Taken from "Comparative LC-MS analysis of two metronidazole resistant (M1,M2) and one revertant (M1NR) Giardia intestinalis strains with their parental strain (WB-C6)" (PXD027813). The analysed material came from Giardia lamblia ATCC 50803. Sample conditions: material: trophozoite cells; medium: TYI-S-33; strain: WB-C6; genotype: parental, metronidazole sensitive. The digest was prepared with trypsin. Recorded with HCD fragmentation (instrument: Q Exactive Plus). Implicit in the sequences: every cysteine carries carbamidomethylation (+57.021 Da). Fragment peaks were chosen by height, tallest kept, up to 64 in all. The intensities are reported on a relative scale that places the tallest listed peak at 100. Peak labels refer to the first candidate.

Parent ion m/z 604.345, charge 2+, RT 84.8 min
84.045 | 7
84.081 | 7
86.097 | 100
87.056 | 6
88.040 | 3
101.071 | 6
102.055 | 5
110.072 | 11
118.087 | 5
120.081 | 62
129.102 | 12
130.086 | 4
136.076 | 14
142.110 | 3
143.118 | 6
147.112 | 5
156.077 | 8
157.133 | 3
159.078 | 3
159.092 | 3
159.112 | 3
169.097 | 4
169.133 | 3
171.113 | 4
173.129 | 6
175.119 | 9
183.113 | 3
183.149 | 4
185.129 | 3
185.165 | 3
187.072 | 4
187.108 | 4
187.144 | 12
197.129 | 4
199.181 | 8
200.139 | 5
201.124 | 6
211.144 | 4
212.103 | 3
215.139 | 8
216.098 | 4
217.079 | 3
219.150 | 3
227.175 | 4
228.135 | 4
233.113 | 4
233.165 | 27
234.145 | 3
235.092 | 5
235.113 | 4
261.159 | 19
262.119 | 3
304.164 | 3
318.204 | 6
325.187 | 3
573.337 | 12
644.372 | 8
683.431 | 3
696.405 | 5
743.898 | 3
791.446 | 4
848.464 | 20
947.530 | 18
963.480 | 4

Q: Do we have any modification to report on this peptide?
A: None to report.

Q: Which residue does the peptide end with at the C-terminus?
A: Arginine (R)

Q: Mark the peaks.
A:
175.119  y1 +R
573.337  y5
644.372  y6 +A
791.446  y7 +F
848.464  y8 +G
947.530  y9 +V
261.159  b2 +FL
233.165  a2
169.097  internal-AP
183.149  internal-PL-CO
187.144  internal-LT-CO
197.129  internal-LT-H2O
211.144  internal-PL
215.139  internal-LT
304.164  internal-VGF
86.097  immonium L/I
120.081  immonium F

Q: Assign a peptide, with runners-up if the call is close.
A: FLVGFAPLTSR 99%

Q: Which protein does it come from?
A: Tubulin beta chain (P05304, Giardia intestinalis), residues 266 to 276; the same sequence is also encoded elsewhere (other genes: 3).